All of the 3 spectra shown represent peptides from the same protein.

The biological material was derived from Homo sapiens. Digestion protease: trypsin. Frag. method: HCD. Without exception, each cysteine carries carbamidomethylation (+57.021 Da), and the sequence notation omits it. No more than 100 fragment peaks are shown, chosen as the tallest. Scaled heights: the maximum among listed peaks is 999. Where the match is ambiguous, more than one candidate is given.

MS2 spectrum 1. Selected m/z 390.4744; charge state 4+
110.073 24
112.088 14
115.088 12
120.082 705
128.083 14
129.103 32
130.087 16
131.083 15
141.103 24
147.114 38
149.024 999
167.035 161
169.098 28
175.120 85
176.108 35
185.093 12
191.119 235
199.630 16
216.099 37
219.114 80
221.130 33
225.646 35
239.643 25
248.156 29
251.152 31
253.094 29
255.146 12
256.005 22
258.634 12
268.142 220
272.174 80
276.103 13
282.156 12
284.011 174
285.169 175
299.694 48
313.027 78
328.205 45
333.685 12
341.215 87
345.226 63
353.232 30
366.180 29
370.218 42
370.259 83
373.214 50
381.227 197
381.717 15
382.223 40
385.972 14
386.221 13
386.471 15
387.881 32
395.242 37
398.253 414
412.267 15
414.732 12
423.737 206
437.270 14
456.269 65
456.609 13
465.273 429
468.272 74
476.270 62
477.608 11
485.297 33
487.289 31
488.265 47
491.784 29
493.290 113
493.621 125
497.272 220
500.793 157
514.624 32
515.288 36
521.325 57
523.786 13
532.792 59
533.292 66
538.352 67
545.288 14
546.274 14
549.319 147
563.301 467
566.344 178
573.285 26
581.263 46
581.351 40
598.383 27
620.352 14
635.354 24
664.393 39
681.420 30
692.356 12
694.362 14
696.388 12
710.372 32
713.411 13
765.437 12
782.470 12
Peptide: QRLPAFTM[+15.9949]LGRPR (99%)
Labelled peaks: [(112.088, "immonium R-NH3"), (120.082, "immonium F"), (141.103, "int(PA-CO)"), (169.098, "int(PA)"), (175.120, "y1"), (191.119, "b3-NH3++"), (199.630, "b3++"), (219.114, "int(AF)"), (239.643, "b4-NH3++"), (248.156, "b4++"), (255.146, "y2-NH3"), (268.142, "b2-NH3"), (272.174, "y2"), (285.169, "b2"), (299.694, "y5++"), (341.215, "y6-CH4SO++"), (370.259, "a3"), (373.214, "y6++"), (381.227, "b3-NH3"), (385.972, "p-H2O++++"), (386.221, "p-NH3++++"), (386.471, "p-NH3++++ 13C"), (387.881, "y10+++"), (398.253, "b3"), (414.732, "y7-H2O++"), (423.737, "y7++"), (465.273, "y8-CH4SO++"), (468.272, "y4-NH3"), (477.608, "y12+++"), (485.297, "y4"), (488.265, "y8-H2O++"), (497.272, "y8++"), (500.793, "y9-CH4SO++"), (523.786, "y9-H2O++"), (532.792, "y9++"), (533.292, "y9++ 13C"), (538.352, "a5"), (549.319, "b5-NH3"), (566.344, "b5"), (581.351, "y5-NH3"), (598.383, "y5"), (635.354, "b11-H2O++"), (681.420, "y6-CH4SO"), (696.388, "b6-NH3"), (713.411, "b6"), (782.470, "y7-CH4SO")]

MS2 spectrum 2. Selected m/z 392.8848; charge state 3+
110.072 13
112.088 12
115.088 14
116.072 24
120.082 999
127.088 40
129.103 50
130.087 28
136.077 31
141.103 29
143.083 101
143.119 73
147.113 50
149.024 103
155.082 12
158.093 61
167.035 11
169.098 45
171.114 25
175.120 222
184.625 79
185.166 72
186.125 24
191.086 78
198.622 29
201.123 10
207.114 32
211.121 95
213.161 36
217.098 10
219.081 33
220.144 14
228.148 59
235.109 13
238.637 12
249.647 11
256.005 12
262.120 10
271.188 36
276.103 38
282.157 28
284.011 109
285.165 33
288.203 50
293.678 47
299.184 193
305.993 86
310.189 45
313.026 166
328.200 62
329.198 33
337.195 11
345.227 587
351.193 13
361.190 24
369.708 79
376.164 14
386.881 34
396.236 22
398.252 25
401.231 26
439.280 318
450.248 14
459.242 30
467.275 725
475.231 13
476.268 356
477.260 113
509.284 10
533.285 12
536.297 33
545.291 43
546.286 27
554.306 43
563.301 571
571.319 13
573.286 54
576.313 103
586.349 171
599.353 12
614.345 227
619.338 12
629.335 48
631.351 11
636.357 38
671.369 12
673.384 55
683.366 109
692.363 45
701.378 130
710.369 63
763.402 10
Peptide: ARAPAFSMGIR (99%)
Labelled peaks: [(112.088, "immonium R-NH3"), (120.082, "immonium F"), (141.103, "int(AP-CO)"), (143.119, "int(GI-CO)"), (158.093, "y1-NH3"), (169.098, "int(AP)"), (171.114, "int(GI)"), (175.120, "y1"), (191.086, "int(SM-CO)"), (198.622, "b4++"), (207.114, "int(FS-CO)"), (211.121, "b2-NH3"), (217.098, "int(FS-H2O)"), (219.081, "int(SM)"), (228.148, "b2"), (235.109, "int(FS)"), (238.637, "y4++"), (271.188, "a3"), (276.103, "int(SMG)"), (282.157, "y5++"), (288.203, "y2"), (299.184, "b3"), (328.200, "y3-NH3"), (345.227, "y3"), (351.193, "b7++"), (386.881, "p-H2O+++"), (396.236, "b4"), (439.280, "a5"), (450.248, "b5-NH3"), (459.242, "y4-NH3"), (467.275, "b5"), (476.268, "y4"), (545.291, "y5-H2O"), (563.301, "y5"), (586.349, "a6"), (614.345, "b6"), (673.384, "a7"), (683.366, "b7-H2O"), (692.363, "y6-H2O"), (701.378, "b7"), (710.369, "y6"), (763.402, "y7-H2O")]

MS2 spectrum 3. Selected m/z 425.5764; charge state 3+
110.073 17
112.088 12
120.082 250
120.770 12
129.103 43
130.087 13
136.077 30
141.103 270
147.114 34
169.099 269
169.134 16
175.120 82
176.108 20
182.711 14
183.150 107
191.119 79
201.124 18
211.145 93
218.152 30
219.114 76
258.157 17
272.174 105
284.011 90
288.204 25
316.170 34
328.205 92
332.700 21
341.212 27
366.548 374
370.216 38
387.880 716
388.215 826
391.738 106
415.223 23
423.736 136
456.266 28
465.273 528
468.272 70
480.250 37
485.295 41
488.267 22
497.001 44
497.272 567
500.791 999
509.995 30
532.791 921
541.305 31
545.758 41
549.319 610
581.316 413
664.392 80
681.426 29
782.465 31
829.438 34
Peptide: LPAFTM[+15.9949]LGRPR (99%)
Labelled peaks: [(112.088, "immonium R-NH3"), (120.082, "immonium F"), (175.120, "y1"), (183.150, "a2"), (211.145, "b2"), (272.174, "y2"), (316.170, "int(PAF)"), (387.880, "y10+++"), (388.215, "y10+++ 13C"), (391.738, "y7-CH4SO++"), (415.223, "y7-NH3++"), (423.736, "y7++"), (465.273, "y8-CH4SO++"), (468.272, "y4-NH3"), (485.295, "y4"), (488.267, "y8-H2O++"), (497.272, "y8++"), (500.791, "y9-CH4SO++"), (532.791, "y9++"), (549.319, "y10-CH4SO++"), (581.316, "y10++"), (782.465, "y7-CH4SO"), (829.438, "b8-H2O")]

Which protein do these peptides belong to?
Protein CIMAP1D (CIMAP1D, Q3SX64).

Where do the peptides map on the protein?
QRLPAFTMLGRPR (217-229), LPAFTMLGRPR (219-229), ARAPAFSMGIR (253-263).

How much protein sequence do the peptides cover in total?
covered=24; length=289 residues; coverage=8%